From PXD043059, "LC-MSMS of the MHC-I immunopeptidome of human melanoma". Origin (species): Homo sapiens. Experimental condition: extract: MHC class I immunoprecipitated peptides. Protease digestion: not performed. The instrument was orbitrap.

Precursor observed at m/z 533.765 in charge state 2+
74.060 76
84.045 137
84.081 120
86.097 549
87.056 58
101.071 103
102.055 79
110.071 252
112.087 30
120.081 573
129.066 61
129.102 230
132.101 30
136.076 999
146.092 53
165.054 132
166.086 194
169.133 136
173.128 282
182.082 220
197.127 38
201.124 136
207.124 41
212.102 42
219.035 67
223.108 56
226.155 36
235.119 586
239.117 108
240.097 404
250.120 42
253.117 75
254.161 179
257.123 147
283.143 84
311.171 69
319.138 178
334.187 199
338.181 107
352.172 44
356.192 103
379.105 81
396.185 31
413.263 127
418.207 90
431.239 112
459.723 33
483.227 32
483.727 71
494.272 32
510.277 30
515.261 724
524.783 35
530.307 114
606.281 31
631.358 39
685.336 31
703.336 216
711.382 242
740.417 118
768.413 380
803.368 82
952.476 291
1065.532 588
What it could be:
- SLYPTSVHY, 99%
Intensity explained: 29% | Cleavages seen: 6 of 8 | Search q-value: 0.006 | Protein: Tubby-related protein 4 (TULP4, Q9NRJ4) | Precursor neutral mass: 1065.515 Da
Fragment matches: Imm-T at 74.060; Imm-L/I at 86.097; Imm-H at 110.071; Imm-Y at 136.076; a(2)+ at 173.128; y(1)+ at 182.082; b(2)+ at 201.124; y(2)+ at 319.138; y(6)++ at 352.172; y(3)+ at 418.207; y(5)+ at 606.281; y(6)-H2O+ at 685.336; y(6)+ at 703.336